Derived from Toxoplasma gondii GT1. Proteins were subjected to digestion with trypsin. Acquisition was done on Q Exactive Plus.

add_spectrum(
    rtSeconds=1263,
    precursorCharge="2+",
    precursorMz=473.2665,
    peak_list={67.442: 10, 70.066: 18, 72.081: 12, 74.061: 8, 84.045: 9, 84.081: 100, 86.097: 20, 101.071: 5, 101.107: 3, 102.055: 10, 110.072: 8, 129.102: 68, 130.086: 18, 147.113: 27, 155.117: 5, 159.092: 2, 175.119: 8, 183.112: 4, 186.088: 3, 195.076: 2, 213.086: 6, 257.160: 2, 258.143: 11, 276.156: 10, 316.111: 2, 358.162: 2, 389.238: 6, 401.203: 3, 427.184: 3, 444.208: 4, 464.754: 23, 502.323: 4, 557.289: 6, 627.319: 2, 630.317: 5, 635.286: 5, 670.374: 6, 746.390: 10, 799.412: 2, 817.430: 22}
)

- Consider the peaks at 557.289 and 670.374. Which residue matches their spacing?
  That is a gap of 113.085, so it matches leucine or isoleucine (L/I) (residue mass 113.084).

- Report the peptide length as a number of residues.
  Its length is 8 residues.

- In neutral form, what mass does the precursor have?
  944.518 Da, found by subtracting 1.00728 from the m/z and multiplying the difference by 2.

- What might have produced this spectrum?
  KAEDILEK
Match probability: 0.99

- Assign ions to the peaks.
  immonium E-H2O 84.045 | immonium K-NH3 84.081 | immonium L/I 86.097 | a1 101.107 | immonium E 102.055 | y1-H2O 129.102 | y1-NH3 130.086 | y1 147.113 | b2-NH3 183.112 | y2-H2O 258.143 | y2 276.156 | AED internal 316.111 | EDI internal 358.162 | y3 389.238 | b4-NH3 427.184 | b4 444.208 | parent-NH3(2+) 464.754 | y4 502.323 | b5 557.289 | b6 670.374 | y6 746.390 | b7 799.412 | y7 817.430

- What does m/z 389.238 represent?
  The peak at m/z 389.238 is assigned to y3, which represents the last 3 residues (LEK), charge 1+.

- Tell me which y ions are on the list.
  y1, y2, y3, y4, y6 and y7.